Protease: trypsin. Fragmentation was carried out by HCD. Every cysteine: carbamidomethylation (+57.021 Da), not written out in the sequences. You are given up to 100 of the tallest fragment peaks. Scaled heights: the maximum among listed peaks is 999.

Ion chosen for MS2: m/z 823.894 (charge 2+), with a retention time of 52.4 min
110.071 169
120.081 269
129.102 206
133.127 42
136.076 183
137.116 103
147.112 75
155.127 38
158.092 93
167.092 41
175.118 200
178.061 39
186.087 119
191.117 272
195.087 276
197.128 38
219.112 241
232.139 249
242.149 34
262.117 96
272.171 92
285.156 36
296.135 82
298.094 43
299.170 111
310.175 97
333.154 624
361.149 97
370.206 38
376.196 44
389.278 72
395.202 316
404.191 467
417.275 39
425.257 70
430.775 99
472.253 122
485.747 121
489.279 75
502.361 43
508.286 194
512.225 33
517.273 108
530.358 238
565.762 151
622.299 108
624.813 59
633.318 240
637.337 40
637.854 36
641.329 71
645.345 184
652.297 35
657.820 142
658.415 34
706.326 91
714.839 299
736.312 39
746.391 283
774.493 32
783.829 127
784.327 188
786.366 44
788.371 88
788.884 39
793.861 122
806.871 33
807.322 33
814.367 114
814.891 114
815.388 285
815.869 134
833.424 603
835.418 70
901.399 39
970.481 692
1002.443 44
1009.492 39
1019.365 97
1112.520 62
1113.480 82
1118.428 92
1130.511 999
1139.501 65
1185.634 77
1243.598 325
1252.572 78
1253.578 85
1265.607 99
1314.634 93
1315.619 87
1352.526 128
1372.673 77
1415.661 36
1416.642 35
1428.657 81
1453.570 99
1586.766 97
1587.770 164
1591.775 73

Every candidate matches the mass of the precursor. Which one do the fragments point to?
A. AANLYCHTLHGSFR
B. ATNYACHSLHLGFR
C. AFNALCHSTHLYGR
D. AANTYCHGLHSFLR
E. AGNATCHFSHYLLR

C

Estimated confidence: very strong
Ions assigned: 110.071 = imm H, 120.081 = imm F, 136.076 = imm Y, 158.092 = y1-NH3, 175.118 = y1, 186.087 = NA internal, 191.117 = a2, 219.112 = b2, 232.139 = y2, 262.117 = FN internal, 298.094 = CH internal, 299.170 = NAL internal, 333.154 = b3, 376.196 = a4, 395.202 = y3, 404.191 = b4, 485.747 = y8 2+, 489.279 = a5, 508.286 = y4, 517.273 = b5, 565.762 = y9 2+, 622.299 = y10 2+, 645.345 = y5, 657.820 = y11 2+, 706.326 = y12-NH3 2+, 714.839 = y12 2+, 746.391 = y6, 786.366 = a7, 788.371 = y13 2+, 814.367 = b7, 814.891 = parent-H2O 2+, 833.424 = y7, 901.399 = b8, 970.481 = y8, 1002.443 = b9, 1113.480 = y9-NH3, 1130.511 = y9, 1139.501 = b10, 1243.598 = y10, 1314.634 = y11